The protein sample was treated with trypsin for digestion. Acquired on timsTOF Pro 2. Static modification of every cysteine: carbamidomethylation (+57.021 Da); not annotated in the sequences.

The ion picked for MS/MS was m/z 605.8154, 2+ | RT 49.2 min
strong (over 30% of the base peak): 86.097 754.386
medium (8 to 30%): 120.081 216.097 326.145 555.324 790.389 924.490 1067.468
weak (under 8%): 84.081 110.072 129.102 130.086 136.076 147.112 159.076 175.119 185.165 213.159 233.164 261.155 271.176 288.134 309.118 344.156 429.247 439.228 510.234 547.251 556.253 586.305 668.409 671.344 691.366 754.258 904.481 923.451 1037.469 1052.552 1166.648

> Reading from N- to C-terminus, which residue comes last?
R = arginine.

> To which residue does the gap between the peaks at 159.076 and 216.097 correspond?
The step is 57.021; glycine (G) has residue mass 57.021 and matches it.

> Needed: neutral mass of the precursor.
The value is 1209.616 Da, the product of (m/z − 1.00728) and 2.

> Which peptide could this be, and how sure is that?
1. SAGAGIPAFYTR, probability 99%

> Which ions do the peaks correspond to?
  86.097 Imm-L/I
  120.081 Imm-F
  136.076 Imm-Y
  159.076 b2
  175.119 y1
  216.097 b3
  326.145 b5-H2O
  344.156 b5
  429.247 int(IPAF)
  439.228 y3
  586.305 y4
  754.386 y6
  924.490 y8
  1052.552 y10

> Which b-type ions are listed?
b2, b3 and b5.